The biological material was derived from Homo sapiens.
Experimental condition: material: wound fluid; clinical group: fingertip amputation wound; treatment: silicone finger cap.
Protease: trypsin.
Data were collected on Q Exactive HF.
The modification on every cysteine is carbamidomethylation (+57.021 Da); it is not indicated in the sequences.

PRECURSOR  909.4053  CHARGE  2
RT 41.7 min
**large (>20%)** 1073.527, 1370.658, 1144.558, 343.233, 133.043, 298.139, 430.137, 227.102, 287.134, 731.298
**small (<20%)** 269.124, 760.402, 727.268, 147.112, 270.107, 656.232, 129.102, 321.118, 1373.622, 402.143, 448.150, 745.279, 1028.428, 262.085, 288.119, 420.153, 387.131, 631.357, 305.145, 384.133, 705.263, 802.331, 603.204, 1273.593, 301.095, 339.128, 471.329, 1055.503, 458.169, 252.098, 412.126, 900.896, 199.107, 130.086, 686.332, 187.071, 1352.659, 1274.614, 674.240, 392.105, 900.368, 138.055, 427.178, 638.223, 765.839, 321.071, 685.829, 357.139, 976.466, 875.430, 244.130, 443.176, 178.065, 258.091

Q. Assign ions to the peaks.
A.
y1	147.112
y3	343.233
y4	471.329
y5	631.357
y6	760.402
y7	875.430
y8	976.466
y9	1073.527
y10	1144.558
y11	1273.593
y12	1370.658
y12^2	685.829
y13^2	765.839
b2	187.071
b3	288.119
b4	448.150
b6	674.240
b7	745.279
y1-18	129.102
y1-17	130.086
y9-18	1055.503
y12-18	1352.659
b3-18	270.107
b4-18	430.137
b6-18	656.232
b7-18	727.268
a4	420.153
precursor-17^2	900.896
internal-PT	199.107
internal-PE	227.102
internal-CP	258.091
internal-TC	262.085
internal-PEA	298.139
internal-CPE	387.131
internal-PTDE	443.176
internal-CPEA	458.169
internal-PTDEC	603.204
internal-PTDECK	731.298
imm(C(cam))	133.043
y12^2 iso1	686.332

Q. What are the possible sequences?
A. EGTCPEAPTDECKPVK
Estimated probability: 99%

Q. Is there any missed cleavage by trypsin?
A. Missed sites: 0.

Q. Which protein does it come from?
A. Serotransferrin (TF, P02787), residues 347 to 362.

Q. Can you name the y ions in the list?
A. y1, y3, y4, y5, y6, y7, y8, y9, y10, y11, y12 and y13.